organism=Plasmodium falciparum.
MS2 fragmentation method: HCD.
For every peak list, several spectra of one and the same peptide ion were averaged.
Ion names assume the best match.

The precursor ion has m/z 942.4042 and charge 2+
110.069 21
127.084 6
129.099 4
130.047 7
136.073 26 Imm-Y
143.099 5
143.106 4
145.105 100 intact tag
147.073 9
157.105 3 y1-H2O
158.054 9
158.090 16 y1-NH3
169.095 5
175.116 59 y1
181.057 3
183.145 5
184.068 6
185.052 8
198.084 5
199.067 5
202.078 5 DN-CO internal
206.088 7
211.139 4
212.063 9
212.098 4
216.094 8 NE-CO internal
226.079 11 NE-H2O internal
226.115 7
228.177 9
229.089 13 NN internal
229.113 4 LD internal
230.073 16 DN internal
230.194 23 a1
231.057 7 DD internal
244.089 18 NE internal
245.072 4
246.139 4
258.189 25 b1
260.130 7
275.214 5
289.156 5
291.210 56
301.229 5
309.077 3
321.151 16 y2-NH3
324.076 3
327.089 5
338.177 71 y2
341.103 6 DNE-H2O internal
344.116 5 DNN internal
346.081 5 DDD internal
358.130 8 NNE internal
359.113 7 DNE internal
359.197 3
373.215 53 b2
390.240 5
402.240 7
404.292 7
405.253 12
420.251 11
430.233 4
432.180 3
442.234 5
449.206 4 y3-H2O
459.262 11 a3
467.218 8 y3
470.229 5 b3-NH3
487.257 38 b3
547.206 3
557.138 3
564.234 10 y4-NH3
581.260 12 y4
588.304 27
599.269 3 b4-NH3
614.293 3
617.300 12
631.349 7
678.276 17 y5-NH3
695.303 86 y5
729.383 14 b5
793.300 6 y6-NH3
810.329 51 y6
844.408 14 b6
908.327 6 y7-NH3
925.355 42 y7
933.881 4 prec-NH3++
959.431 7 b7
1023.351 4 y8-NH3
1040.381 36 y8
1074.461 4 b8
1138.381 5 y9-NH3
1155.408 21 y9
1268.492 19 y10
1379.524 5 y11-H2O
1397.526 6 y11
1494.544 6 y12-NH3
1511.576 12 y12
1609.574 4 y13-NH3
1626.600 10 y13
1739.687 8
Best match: (+144.10)-IDNELDDDDNNEYR [high, 99%]
Formula: C73[13C]3H114N21[15N]O34
Explained intensity: 73%
Bond coverage: 13 of 13
Order not shown by the fragments: none